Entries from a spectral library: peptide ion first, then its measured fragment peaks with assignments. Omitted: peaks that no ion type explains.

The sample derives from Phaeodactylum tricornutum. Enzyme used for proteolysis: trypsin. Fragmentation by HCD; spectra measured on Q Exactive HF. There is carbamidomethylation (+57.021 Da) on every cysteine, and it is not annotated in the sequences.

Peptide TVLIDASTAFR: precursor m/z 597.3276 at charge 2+
120.081|52 immonium F
173.129|100 a2
175.119|39 y1
201.123|48 b2
652.343|21 y6
767.364|23 y7
880.441|16 y8
Assignment confidence: secure, 99%

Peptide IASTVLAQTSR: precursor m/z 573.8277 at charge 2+
101.071|9 immonium Q
112.088|7 immonium R-17
157.133|58 a2
158.092|7 y1-17
159.076|9 AS internal
173.128|7 TV-28 internal
175.120|39 y1
183.112|5 TV-18 internal
185.128|51 b2
201.122|7 TV internal
262.150|10 y2
355.200|7 b4-18
363.198|7 y3
474.229|9 y4-17
491.256|10 y4
562.294|60 y5
675.376|100 y6
774.443|31 y7
962.533|59 y9
1033.563|29 y10
Assignment confidence: secure, 99%